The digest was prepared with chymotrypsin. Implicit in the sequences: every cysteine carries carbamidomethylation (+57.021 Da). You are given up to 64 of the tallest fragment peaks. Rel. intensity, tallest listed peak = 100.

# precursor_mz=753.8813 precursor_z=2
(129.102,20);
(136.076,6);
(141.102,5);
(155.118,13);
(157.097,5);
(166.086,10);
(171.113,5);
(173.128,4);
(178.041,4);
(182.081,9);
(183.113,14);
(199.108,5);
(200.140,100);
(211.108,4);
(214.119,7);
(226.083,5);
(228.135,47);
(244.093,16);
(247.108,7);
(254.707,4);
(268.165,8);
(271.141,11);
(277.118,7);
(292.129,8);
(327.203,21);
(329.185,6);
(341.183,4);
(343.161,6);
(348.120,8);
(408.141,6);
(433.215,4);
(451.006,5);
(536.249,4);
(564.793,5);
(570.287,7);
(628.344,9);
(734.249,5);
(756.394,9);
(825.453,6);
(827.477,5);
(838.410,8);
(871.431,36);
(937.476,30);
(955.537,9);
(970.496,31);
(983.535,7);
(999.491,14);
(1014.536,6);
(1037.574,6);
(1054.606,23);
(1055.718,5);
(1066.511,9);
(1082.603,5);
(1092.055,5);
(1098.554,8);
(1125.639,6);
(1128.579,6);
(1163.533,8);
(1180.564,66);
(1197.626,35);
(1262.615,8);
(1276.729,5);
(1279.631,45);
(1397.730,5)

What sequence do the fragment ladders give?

Precursor m/z 753.8813, charge 2+, neutral mass 1505.748 Da.

Here is the y series, read from the C-terminus and starting from water plus a proton (19.018):
y1 182.081: +163.063 = Y
y(n) 838.410: +656.329 = a gap (residues unknown)
y(n) 937.476: +99.066 = V
y(n) 1066.511: +129.035 = E
y(n) 1180.564: +114.053 = N
y(n) 1279.631: +99.067 = V
Remaining mass between the last y ion and MH+: 227.12 = a gap that could be A + R, or L/I + N, or Q + V

Take a proton (1.007) as the start and read the b series from the N-terminus:
b2 228.135: +227.128 = a gap that could be A + R, or L/I + N, or Q + V
b3 327.203: +99.068 = V
b5 570.287: +243.084 = a gap that could be D + Q, or E + N, or G + W
b7 825.453: +255.166 = a gap that could be R + V
b9 983.535: +158.082 = a gap that could be A + S, or G + T
b10 1082.603: +99.068 = V
b11 1197.626: +115.023 = D
Going from the last b ion to the whole peptide (MH+ minus water): 291.12 = a gap that could be Q + Y

From b 825.453, y 838.410 and the neutral mass: 156.10 = R
From b 1197.626, y 182.081 and the neutral mass: 128.06 = Q

Partial sequence: (227.128 Da)VNEVR(158.082 Da)VDQY.

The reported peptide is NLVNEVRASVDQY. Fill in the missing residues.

NL weighs 227.127, for the gap of 227.128.
AS weighs 158.069, for the gap of 158.082.
Calculated mass 1505.747 Da; observed 1505.748 Da.

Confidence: 99%
Fragment ions:
a2 200.140
y10 1180.564
b2 228.135
y11 1279.631
b11 1197.626
y8 937.476
a10 1054.606
b3 327.203
internal NE 244.093
a9 955.537
y1 182.081
y9 1066.511
y7 838.410
y2-H2O 292.129
y11-NH3 1262.615
y10-NH3 1163.533
b5 570.287
b9 983.535
internal VN 214.119
b7 825.453
imm. Y 136.076
y3-NH3 408.141
internal VNE 343.161
b10 1082.603
internal NE-H2O 226.083
b2-NH3 211.108